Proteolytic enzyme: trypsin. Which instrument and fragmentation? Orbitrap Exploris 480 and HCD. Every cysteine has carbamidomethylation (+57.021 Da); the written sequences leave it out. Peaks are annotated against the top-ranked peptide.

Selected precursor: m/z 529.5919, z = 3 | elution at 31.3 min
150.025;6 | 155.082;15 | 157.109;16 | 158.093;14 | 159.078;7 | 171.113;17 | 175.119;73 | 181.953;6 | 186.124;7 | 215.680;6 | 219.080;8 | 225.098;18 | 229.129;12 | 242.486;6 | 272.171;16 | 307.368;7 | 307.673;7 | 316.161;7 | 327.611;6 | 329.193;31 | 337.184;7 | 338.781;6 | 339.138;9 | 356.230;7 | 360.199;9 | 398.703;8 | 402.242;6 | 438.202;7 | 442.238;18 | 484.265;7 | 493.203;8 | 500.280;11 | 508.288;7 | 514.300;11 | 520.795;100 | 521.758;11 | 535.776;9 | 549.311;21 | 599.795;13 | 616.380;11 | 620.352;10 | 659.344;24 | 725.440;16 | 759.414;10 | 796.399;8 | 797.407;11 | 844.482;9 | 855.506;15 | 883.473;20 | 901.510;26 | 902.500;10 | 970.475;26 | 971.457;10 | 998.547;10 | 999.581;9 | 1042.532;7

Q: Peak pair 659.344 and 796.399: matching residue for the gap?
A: Subtraction gives 137.055, which matches the residue mass of histidine (H) (137.059).

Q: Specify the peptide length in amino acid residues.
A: It contains 15 residues.

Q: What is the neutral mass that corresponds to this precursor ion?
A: The value is 1585.754 Da, the product of (m/z − 1.00728) and 3.

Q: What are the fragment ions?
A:
157.109 y1-H2O
158.093 y1-NH3
171.113 b2
175.119 y1
360.199 y3
398.703 y7++
599.795 y11++
659.344 y6
796.399 y7
970.475 y9

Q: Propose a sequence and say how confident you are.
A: AVAM[+15.9949]EVSSHGLEQGR (almost certain)

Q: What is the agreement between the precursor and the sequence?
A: That is an error of +1.3 ppm, since the calculated m/z is 529.5912.

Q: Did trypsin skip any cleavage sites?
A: Zero missed sites.